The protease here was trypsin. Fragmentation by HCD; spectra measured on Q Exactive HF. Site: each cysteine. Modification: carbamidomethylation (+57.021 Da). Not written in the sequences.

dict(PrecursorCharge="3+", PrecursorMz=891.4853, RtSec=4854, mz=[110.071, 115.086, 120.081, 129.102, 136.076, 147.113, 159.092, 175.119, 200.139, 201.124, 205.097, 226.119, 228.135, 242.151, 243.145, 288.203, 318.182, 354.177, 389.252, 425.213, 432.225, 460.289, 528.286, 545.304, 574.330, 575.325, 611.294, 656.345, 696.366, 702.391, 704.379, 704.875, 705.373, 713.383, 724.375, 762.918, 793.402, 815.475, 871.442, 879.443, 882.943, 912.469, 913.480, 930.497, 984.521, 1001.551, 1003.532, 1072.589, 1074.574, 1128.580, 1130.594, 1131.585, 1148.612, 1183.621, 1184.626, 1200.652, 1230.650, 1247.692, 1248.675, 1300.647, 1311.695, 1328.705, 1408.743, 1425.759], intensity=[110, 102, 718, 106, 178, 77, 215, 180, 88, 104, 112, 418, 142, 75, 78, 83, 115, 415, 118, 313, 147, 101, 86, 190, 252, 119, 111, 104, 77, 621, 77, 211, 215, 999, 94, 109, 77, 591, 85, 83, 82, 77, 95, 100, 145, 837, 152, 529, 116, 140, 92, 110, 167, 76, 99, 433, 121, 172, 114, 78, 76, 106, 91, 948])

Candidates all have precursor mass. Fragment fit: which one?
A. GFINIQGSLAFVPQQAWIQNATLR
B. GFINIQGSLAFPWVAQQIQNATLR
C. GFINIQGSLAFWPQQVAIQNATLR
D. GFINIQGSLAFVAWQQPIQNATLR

Choice A, GFINIQGSLAFVPQQAWIQNATLR. Totals of matched b and y ions: 21 for A, 15 for B, 15 for C and 18 for D.

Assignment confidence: almost certain, 99%
Assignments: immonium F = 120.08, immonium W = 159.09, y1+ = 175.12, int(IN-CO) = 200.14, int(SL) = 201.12, b2+ = 205.10, int(PQ) = 226.12, int(IN) = 228.14, int(IQ) = 242.15, y2+ = 288.20, b3+ = 318.18, int(PQQ) = 354.18, y3+ = 389.25, int(PQQA) = 425.21, b4+ = 432.23, y4+ = 460.29, b5-NH3+ = 528.29, b5+ = 545.30, y5+ = 574.33, int(PQQAW) = 611.29, b6-NH3+ = 656.35, y6+ = 702.39, y12-H2O++ = 704.38, y12-NH3++ = 704.88, y12-NH3++ M+1 = 705.37, y12++ = 713.38, int(PQQAWI) = 724.38, y13++ = 762.92, y7+ = 815.48, b9-NH3+ = 913.48, b9+ = 930.50, b10-NH3+ = 984.52, b10+ = 1001.55, y9+ = 1072.59, b11-H2O+ = 1130.59, b11-NH3+ = 1131.59, b11+ = 1148.61, y10-NH3+ = 1183.62, y10-NH3+ M+1 = 1184.63, y10+ = 1200.65, b12-NH3+ = 1230.65, b12+ = 1247.69, y11-NH3+ = 1311.70, y11+ = 1328.71, y12-NH3+ = 1408.74, y12+ = 1425.76